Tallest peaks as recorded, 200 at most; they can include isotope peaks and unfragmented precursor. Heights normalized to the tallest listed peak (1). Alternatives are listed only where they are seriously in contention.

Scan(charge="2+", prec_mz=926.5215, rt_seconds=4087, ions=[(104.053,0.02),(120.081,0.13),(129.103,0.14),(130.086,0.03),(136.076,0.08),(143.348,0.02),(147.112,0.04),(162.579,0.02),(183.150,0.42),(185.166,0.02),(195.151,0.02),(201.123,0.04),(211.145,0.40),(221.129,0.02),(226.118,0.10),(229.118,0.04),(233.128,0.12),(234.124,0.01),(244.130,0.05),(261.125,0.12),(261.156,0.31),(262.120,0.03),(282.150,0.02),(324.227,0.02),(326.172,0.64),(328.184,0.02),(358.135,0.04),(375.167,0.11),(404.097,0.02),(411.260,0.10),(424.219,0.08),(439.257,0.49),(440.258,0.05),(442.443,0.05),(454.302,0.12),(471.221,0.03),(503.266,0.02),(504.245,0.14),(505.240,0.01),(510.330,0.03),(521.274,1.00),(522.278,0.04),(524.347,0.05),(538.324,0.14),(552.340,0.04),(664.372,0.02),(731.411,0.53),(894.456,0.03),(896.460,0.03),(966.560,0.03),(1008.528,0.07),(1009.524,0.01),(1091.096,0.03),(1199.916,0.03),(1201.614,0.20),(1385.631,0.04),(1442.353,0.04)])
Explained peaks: {"147.112": "y1 +K", "261.156": "y2 +N", "424.219": "y3 +Y", "521.274": "y4 +P", "731.411": "y6 +PL", "1201.614": "y11", "211.145": "b2 +IP", "324.227": "b3 +I", "439.257": "b4 +D", "552.340": "b5 +L", "1008.528": "b10", "129.103": "y1-H2O", "130.086": "y1-NH3", "244.130": "y2-NH3", "503.266": "y4-H2O", "504.245": "y4-NH3", "183.150": "a2", "411.260": "a4", "524.347": "a5", "201.123": "int ID-CO", "229.118": "int ID", "233.128": "int PY-CO", "261.125": "int PY", "326.172": "int PID", "328.184": "int DLV", "358.135": "int GNAD", "375.167": "int PYN", "538.324": "int PIDLV", "136.076": "immonium Y", "440.258": "b4 M+1", "522.278": "y4 M+1", "1009.524": "b10 M+1"}
Peptide: IPIDLVGNADIPLPYNK (99%)
Mods: none | Formula: C86H138N20O25 | Error: +7.7 ppm | Share of listed intensity explained: 86% | Backbone bonds with an ion: 11 of 16 | Measured neutral mass: 1851.028 Da

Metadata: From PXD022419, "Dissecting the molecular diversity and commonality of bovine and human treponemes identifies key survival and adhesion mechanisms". Sample conditions: material: cell pellet. Digestion was done with trypsin. MS/MS acquired on Q Exactive.